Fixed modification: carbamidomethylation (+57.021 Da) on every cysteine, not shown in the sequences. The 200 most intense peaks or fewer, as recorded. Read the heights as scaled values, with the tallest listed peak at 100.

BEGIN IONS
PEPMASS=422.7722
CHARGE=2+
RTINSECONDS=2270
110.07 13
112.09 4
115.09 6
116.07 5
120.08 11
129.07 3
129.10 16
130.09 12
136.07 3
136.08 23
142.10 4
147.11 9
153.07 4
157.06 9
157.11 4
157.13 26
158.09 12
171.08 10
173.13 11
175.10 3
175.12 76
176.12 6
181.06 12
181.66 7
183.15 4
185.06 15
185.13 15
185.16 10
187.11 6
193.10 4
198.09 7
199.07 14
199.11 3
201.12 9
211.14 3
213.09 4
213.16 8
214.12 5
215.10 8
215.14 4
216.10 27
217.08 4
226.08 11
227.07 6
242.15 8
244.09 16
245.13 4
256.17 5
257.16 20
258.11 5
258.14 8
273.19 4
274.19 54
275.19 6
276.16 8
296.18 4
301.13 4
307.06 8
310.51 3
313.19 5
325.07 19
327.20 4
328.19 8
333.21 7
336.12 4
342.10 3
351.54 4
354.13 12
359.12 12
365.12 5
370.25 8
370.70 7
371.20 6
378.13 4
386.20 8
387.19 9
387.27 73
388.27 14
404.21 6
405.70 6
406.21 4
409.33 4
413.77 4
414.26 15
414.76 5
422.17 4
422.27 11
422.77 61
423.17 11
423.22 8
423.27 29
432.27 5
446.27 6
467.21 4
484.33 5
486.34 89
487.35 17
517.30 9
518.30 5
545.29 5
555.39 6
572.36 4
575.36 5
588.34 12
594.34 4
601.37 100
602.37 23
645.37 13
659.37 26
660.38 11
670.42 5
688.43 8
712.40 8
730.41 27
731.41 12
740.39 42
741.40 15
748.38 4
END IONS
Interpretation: RLLTVSR - fairly confident, 90%
Monoisotopic mass: 843.5290 Da
Precursor mass error: +1.0 ppm
Explained intensity: 17%
Cleavages seen: 4 of 6
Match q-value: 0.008
Protein's organism: Mycobacterium tuberculosis
Observed mass: 843.530 Da
Annotation: 112.09 is imm. R-NH3; 157.11 is y1-H2O; 158.09 is y1-NH3; 175.12 is y1; 176.12 is y1 iso1; 245.13 is y2-NH3; 327.20 is b6-NH3 2+; 413.77 is precursor-H2O 2+; 414.26 is precursor-NH3 2+; 414.76 is precursor-NH3 2+ iso1; 422.77 is precursor 2+; 423.27 is precursor 2+ iso1; 484.33 is b4; 575.36 is y5; 670.42 is b6; 688.43 is y6
Further peaks fit a co-eluting peptide: LAAALQEK (2+, m/z 422.25): 147.11 is y1; 185.13 is b2; 256.17 is b3; 276.16 is y2; 404.21 is y3; 517.30 is y4; 659.37 is y6; 730.41 is y7

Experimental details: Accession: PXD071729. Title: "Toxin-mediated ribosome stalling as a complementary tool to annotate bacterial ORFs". Organism: Mycobacterium tuberculosis H37Rv. Digestion enzyme: trypsin. Acquisition was done on Orbitrap Eclipse.